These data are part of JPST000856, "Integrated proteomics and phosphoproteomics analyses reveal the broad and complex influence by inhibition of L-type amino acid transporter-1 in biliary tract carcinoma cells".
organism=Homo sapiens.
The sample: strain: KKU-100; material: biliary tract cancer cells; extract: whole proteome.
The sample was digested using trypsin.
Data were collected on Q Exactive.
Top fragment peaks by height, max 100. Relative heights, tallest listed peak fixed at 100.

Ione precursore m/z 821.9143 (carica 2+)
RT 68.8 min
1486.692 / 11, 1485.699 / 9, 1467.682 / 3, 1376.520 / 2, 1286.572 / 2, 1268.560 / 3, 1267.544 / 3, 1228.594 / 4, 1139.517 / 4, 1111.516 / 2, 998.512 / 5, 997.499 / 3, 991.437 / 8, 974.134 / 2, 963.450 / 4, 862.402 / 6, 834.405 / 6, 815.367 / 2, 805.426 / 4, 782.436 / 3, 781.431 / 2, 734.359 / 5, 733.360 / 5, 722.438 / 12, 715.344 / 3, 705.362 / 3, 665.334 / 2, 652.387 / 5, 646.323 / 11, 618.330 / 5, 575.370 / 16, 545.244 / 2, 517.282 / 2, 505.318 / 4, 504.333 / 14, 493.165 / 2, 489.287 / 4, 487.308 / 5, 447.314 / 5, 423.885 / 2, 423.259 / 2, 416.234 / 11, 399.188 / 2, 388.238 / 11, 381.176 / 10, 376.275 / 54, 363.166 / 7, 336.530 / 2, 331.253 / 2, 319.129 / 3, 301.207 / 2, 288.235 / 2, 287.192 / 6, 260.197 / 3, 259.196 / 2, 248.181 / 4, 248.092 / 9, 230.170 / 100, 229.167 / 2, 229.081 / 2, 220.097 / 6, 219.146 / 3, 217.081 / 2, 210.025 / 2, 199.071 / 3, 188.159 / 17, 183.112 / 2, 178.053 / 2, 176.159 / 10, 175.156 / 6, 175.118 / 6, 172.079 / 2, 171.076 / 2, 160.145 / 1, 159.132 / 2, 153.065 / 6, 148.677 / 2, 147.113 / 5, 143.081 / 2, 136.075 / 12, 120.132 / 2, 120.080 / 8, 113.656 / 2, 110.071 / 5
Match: [TMT6plex]-GETESEEFEK[TMT6plex]
Est. probability: 99%
Not ruled out: -
Mods: a TMT 6/10/11-plex tag on the N-terminus and a TMT 6/10/11-plex tag on K10
Calculated mass: 1641.8139 Da
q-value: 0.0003
Species: Homo sapiens
Measured neutral mass: 1641.814 Da
Residues the ladder does not order: none
Interpreted peaks:
ion	m/z
immonium F	120.080
intact tag	230.170
a(1)	259.196
b(1)	287.192
y(1)	376.275
a(2)	388.238
b(2)	416.234
y(2)-H2O	487.308
a(3)	489.287
y(2)	505.318
b(3)	517.282
a(4)	618.330
b(4)	646.323
y(3)	652.387
a(5)	705.362
b(5)-H2O	715.344
b(5)	733.360
y(4)	781.431
a(6)	834.405
b(6)	862.402
a(7)	963.450
b(7)	991.437
y(6)	997.499
b(9)	1267.544